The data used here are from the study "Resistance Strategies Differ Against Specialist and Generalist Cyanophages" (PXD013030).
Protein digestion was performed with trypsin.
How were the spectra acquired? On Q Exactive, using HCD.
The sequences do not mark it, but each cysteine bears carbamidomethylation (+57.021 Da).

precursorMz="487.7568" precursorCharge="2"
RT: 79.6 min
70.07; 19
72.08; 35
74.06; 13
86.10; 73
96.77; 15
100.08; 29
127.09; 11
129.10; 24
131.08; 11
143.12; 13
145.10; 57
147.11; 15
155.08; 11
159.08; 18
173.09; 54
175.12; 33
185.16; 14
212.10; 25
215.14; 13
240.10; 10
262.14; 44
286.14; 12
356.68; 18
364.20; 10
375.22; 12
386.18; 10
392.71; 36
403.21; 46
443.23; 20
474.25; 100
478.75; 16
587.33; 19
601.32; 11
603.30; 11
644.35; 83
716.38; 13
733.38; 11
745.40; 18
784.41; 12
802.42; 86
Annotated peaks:
  175.12 y1
  403.21 y3
  474.25 y4
  587.33 y5
  644.35 y6
  745.40 y7
  802.42 y8
  173.09 b2
  386.18 y3-NH3
  364.20 y7-H2O++
  784.41 y8-H2O
  392.71 y8-H2O++
  443.23 y9-H2O++
  155.08 b2-H2O
  212.10 b3-H2O
  145.10 a2
  478.75 precursor-H2O++
  131.08 internal TG-CO
  159.08 internal TG
  70.07 Imm-P
  74.06 Imm-T
  86.10 Imm-L/I
Possible sequences: {"ATGTGIAPMR": "99%"}
Chemical formula: C40H71N13O13S | Precursor error: -2.5 ppm | Backbone bonds with an ion: 7 of 9 | Precursor neutral mass: 973.499 Da